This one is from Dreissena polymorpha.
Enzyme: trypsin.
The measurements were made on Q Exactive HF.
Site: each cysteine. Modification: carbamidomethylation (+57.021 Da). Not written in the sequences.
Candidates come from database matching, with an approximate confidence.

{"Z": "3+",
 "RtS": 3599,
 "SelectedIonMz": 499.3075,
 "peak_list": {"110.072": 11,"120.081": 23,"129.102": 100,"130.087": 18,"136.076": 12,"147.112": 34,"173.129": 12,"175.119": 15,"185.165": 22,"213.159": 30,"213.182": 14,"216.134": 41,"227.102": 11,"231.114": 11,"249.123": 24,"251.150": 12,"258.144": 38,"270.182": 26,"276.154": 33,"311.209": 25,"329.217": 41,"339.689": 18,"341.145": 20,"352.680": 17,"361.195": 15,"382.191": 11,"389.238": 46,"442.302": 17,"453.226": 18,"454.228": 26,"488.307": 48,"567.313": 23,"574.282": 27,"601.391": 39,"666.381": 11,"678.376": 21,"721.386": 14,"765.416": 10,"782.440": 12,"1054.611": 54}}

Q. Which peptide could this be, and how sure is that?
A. ISKLPENLIVLEK - confident, 99%

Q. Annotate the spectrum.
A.
  129.102 y(1)-H2O
  130.087 y(1)-NH3
  147.112 y(1)
  173.129 a(2)
  185.165 int IV-CO
  213.159 int IV
  216.134 int SK
  227.102 int PE
  258.144 y(2)-H2O
  270.182 b(5)(2+)
  276.154 y(2)
  311.209 b(3)-H2O
  329.217 b(3)
  341.145 int PEN
  389.238 y(3)
  442.302 b(4)
  454.228 int LPEN
  488.307 y(4)
  567.313 int PENLI
  601.391 y(5)
  666.381 int PENLIV
  765.416 b(7)-NH3
  782.440 b(7)
  1054.611 y(9)

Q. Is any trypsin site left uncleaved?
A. After K3; 1 in total.